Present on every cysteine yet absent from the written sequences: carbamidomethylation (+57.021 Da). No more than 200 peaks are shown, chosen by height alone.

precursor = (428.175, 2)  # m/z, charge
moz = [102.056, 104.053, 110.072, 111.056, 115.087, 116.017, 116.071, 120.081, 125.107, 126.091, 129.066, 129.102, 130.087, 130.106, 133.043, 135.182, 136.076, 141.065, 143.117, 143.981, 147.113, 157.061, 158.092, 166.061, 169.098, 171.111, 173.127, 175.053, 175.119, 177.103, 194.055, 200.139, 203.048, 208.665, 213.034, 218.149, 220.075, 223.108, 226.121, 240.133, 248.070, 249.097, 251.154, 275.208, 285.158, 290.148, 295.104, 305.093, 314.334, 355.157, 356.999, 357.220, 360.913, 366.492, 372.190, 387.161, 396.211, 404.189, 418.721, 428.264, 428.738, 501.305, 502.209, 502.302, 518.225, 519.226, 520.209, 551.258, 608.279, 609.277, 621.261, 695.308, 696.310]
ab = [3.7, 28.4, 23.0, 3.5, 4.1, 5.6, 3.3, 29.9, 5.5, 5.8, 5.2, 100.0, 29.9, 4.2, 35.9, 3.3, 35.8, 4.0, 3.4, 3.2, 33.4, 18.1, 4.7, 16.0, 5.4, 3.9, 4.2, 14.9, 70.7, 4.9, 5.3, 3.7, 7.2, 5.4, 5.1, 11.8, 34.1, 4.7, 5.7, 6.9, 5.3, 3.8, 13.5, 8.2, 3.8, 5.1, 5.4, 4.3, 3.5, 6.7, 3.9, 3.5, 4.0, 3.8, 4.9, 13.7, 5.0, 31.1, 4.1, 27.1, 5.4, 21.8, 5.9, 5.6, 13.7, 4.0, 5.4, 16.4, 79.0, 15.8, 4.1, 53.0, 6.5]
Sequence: CSGFNDR (99%)
Modified residues: only the fixed ones
Molecular formula: C33H50N12O13S
Explained intensity: 40%
Backbone bonds with an ion: 6 of 6
From protein: Uromodulin (UMOD, P07911)
Species: Homo sapiens
Residues whose order the peaks leave open: none
What each peak is:
- y1, 175.119
- y2, 290.148
- y3, 404.189
- y4, 551.258
- y5, 608.279
- y6, 695.308
- b2, 248.070
- b3, 305.093
- y1-17, 158.092
- y3-17, 387.161
- a1, 133.043
- a2, 220.075
- F immonium, 120.081
- y5 isotope, 609.277
- y6 isotope, 696.310

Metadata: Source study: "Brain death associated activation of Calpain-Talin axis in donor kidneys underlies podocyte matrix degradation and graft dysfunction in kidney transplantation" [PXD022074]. In terms of species, the sample is from Homo sapiens. Recorded for this sample: run type: fraction series; material: kidney cortex biopsy, pooled; fraction: gel slice 08. Peptides were produced with trypsin as the protease. The instrument used was Q Exactive HF.